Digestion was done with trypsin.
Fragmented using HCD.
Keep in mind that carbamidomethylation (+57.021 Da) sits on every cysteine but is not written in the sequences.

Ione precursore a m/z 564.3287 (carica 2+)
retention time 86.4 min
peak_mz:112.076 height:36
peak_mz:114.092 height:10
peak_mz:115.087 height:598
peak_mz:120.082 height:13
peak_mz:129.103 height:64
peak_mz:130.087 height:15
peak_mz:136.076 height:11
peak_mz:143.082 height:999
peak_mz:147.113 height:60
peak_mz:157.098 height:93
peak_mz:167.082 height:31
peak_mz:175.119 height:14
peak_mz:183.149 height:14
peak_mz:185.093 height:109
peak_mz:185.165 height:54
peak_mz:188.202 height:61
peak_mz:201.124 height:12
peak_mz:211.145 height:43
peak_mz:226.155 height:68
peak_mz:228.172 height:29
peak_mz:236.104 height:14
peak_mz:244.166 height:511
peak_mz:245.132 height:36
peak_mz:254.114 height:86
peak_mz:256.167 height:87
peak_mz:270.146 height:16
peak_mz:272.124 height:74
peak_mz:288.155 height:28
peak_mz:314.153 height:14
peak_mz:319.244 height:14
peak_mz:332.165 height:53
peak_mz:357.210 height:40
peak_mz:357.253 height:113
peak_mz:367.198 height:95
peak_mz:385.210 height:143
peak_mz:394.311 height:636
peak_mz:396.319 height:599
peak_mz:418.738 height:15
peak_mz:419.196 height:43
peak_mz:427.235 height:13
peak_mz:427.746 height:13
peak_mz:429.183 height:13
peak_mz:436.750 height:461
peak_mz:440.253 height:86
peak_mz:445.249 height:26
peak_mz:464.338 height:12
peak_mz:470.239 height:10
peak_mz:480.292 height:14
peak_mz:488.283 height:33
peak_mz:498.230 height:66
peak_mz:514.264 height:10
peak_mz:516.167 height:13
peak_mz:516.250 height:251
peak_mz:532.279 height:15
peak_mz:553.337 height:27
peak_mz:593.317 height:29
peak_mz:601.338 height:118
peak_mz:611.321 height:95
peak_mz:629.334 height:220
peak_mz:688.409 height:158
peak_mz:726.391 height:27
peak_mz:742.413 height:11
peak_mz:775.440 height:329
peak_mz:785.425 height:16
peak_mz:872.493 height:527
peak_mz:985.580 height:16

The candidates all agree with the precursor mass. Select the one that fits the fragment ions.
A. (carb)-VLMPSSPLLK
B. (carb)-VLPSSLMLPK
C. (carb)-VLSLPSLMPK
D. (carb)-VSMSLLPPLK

Final answer: B, (carb)-VLPSSLMLPK.

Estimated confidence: 99%
Fragment annotation: 143.08 b(1), 115.09 a(1), 872.49 y(8), 244.17 y(2), 436.75 y(8)(2+), 775.44 y(7), 516.25 internal PSSLM, 629.33 internal PSSLML, 688.41 y(6), 385.21 internal LPSS, 357.25 y(3), 185.09 internal PS, 157.10 internal PS-CO, 256.17 b(2), 254.11 internal PSS-H2O, 440.25 b(4), 272.12 internal PSS, 226.16 y(2)-H2O, 129.10 y(1)-H2O, 147.11 y(1), 332.17 internal SLM, 419.20 internal SSLM, 211.15 internal LP, 245.13 internal LM, 167.08 internal PS-H2O, 228.17 a(2), 288.16 internal SSL, 445.25 internal SLML, 985.58 y(9), 270.15 internal SSL-H2O, 130.09 y(1)-NH3, 183.15 internal LP-CO, 314.15 internal SLM-H2O, 427.75 y(8)-H2O(2+), 201.12 internal SL